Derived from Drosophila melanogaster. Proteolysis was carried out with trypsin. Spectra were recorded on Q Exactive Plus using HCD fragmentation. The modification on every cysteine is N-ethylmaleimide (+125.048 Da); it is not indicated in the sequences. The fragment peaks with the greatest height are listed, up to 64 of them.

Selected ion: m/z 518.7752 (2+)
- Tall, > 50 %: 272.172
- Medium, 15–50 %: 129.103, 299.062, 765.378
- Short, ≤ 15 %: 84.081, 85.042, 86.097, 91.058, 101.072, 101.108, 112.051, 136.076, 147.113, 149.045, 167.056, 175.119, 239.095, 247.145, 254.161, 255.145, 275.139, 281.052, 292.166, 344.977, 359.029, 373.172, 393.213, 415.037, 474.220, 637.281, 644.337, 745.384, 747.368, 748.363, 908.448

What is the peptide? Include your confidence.
KYTSGLDPR
How sure: high, 99%
Other contenders: none

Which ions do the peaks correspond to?
mz,ion
175.12,y1
272.17,y2
644.34,y6
745.38,y7
908.45,y8
292.17,b2
393.21,b3
765.38,b7
254.16,y2-18
255.15,y2-17
275.14,b2-17
747.37,b7-18
101.11,a1
373.17,int. SGLD
84.08,Imm-K-17
86.10,Imm-L/I
136.08,Imm-Y